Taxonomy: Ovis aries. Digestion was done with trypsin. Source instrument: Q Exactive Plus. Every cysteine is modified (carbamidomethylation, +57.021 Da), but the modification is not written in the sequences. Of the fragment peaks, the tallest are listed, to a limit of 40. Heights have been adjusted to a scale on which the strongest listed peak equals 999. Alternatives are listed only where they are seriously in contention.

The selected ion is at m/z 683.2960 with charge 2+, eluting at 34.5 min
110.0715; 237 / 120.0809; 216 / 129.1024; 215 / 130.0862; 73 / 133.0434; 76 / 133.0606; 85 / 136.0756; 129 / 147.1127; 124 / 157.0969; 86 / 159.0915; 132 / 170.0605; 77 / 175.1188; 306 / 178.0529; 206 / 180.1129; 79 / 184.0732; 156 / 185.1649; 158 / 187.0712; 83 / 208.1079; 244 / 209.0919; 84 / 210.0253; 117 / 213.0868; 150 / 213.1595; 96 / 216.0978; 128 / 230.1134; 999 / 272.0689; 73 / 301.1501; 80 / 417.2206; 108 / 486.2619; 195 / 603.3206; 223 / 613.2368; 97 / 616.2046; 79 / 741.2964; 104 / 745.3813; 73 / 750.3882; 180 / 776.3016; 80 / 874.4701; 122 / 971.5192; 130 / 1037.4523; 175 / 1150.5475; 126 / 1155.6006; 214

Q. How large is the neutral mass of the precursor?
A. With 1.00728 as the proton mass, (m/z − 1.00728) × 2 = 1364.577 Da.

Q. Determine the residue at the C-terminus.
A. Arginine, written R.

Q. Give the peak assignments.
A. 175.1188: y1 | 417.2206: y3 | 603.3206: y5 | 750.3882: y6 | 272.0689: b2 | 616.2046: b5 | 120.0809: Imm-F | 133.0434: Imm-C(cam)

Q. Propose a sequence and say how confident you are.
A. [Gln->pyro-Glu]-QCTNEFSVQNR
Match probability: 99%
Not ruled out: none

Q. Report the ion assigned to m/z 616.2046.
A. m/z 616.2046 corresponds to b5, i.e. the first 5 residues (QCTNE), charge 1+.

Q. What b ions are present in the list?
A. b2 and b5.

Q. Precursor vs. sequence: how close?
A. From the calculated m/z, 683.2962, an error of -0.3 ppm follows.